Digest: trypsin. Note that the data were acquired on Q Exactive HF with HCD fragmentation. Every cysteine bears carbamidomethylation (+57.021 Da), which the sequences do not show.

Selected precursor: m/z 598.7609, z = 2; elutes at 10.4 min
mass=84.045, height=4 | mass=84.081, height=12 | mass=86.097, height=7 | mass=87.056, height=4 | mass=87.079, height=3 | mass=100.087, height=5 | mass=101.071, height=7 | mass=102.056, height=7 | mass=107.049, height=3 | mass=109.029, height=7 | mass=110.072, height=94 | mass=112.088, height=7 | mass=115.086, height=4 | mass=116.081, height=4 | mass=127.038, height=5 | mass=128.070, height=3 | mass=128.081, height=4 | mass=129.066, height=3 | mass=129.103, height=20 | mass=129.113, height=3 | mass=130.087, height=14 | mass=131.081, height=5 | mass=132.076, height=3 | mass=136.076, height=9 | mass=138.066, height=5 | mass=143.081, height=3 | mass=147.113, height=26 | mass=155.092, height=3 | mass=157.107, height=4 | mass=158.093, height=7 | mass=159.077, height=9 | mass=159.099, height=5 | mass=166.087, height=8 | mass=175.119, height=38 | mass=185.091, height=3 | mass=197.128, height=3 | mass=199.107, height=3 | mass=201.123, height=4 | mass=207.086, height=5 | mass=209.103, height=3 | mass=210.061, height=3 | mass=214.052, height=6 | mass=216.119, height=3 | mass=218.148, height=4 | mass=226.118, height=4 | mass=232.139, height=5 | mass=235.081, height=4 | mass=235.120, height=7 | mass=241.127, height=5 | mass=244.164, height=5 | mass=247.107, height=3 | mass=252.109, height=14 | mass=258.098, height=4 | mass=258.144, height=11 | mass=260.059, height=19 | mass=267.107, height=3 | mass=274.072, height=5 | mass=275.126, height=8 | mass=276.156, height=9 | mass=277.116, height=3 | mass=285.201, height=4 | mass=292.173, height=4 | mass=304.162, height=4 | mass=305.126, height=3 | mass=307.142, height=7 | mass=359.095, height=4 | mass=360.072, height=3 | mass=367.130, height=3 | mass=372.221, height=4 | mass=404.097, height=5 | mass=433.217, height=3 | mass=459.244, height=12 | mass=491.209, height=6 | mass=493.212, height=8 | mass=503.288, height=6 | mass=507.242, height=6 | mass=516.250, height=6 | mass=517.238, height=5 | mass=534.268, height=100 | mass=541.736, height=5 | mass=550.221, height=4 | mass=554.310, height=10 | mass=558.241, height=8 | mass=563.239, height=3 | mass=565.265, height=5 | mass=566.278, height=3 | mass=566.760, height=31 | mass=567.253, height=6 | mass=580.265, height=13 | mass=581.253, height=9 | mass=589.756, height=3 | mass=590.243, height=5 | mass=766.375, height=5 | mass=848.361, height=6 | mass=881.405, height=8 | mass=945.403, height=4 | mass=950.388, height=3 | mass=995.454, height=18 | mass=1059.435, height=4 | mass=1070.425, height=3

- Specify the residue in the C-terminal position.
  Arginine, symbol R.

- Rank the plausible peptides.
  1. HNDM(ox)EHLER: confident

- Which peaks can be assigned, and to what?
  m/z 175.119: y1
m/z 304.162: y2
m/z 554.310: y4
m/z 945.403: y7
m/z 1059.435: y8
m/z 252.109: b2
m/z 367.130: b3
m/z 157.107: y1-H2O
m/z 158.093: y1-NH3
m/z 995.454: y8-CH4SO
m/z 235.081: b2-NH3
m/z 566.760: precursor-CH4SO²⁺
m/z 589.756: precursor-H2O²⁺
m/z 590.243: precursor-NH3²⁺
m/z 84.045: imm. E-H2O
m/z 86.097: imm. L/I
m/z 87.056: imm. N
m/z 102.056: imm. E
m/z 110.072: imm. H
m/z 112.088: imm. R-NH3
m/z 129.113: imm. R

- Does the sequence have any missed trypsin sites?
  Zero missed sites.

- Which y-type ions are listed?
  y1, y2, y4, y7 and y8.